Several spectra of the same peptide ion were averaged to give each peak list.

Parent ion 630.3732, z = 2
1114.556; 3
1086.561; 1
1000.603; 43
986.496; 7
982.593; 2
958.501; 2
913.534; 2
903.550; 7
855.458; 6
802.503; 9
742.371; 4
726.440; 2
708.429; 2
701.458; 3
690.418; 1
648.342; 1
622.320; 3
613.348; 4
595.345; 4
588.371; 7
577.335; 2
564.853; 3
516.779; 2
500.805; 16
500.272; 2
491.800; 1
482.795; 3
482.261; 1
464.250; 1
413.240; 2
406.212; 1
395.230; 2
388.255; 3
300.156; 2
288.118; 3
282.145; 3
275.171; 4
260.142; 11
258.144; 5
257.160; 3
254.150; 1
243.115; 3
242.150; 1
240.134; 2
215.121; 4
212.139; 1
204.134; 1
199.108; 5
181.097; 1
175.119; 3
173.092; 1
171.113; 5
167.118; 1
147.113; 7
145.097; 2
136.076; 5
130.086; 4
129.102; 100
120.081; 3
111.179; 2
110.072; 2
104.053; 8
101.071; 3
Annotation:
y1 +K	147.113
y2 +Q	275.171
y3 +L	388.255
y5 +SL	588.371
y6 +I	701.458
y7 +T	802.503
y8 +T	903.550
y9 +P	1000.603
y9++	500.805
y10++ +K	564.853
b2 +MK	260.142
y1-H2O	129.102
y1-NH3	130.086
y2-H2O	257.160
y2-NH3	258.144
y9-H2O	982.593
y9-H2O++	491.800
b2-NH3	243.115
b8-NH3	855.458
int. PT-CO	171.113
int. PT-H2O	181.097
int. PT	199.108
int. LQ	242.150
int. PTT-H2O	282.145
int. PTT	300.156
int. PTTI	413.240
int. PTTIS	500.272
int. PTTISL	613.348
immonium Q	101.071
immonium M	104.053
Top hit: MKPTTISLLQK (prob. 99%)
Modified residues: none
Bonds covered: 9 of 10
Taxon: Escherichia coli

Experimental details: The sample derives from Escherichia coli. Fragmentation type: HCD.